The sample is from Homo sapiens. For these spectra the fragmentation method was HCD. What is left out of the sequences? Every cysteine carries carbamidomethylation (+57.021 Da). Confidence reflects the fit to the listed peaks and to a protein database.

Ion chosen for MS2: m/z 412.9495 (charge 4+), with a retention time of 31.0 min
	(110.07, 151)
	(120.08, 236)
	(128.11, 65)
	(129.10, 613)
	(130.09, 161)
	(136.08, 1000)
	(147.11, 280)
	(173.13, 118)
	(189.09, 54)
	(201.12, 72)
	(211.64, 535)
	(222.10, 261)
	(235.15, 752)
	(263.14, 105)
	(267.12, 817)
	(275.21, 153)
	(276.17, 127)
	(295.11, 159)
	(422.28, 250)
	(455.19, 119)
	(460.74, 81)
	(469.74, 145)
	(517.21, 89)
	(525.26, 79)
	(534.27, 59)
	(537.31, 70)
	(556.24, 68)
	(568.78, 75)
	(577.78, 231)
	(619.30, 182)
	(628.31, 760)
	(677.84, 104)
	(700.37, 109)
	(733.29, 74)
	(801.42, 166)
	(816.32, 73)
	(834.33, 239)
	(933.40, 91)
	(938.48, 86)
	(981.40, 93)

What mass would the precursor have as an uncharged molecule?
1647.769 Da. Working: subtract the proton mass 1.00728 from the m/z, then multiply by 4.

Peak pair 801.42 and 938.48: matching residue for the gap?
The observed gap, 137.06, agrees with the residue mass of histidine (H), 137.06.

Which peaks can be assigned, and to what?
136.08 is immonium Y, 267.12 is a2, 628.31 is y10^2, 235.15 is internal YV-CO, 129.10 is y1-H2O, 211.64 is y3^2, 147.11 is y1, 422.28 is y3, 120.08 is immonium F, 577.78 is y9^2, 619.30 is y10-H2O^2, 801.42 is y6, 130.09 is y1-NH3, 295.11 is b2, 275.21 is y2, 110.07 is immonium H, 469.74 is y7^2, 276.17 is internal FK, 455.19 is internal TSEH, 173.13 is internal VT-CO, 700.37 is y5, 263.14 is internal YV, 677.84 is y11^2, 517.21 is internal HTYD, 938.48 is y7, 460.74 is y7-H2O^2, 525.26 is y8-H2O^2, 568.78 is y9-H2O^2, 201.12 is internal VT, 537.31 is y4, 534.27 is y8^2, 189.09 is internal TS

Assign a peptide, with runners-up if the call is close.
- MYVTSEHTYDFKK, very strong, 99%

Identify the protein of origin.
Ribonucleoside-diphosphate reductase large subunit (RRM1, P23921), residues 453 to 465.

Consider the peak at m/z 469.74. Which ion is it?
The identity of the m/z 469.74 peak is y7^2: the last 7 residues (HTYDFKK), charge 2+.

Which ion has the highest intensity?
That peak, m/z 136.08, is immonium Y: the immonium ion of tyrosine.

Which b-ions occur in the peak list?
b2.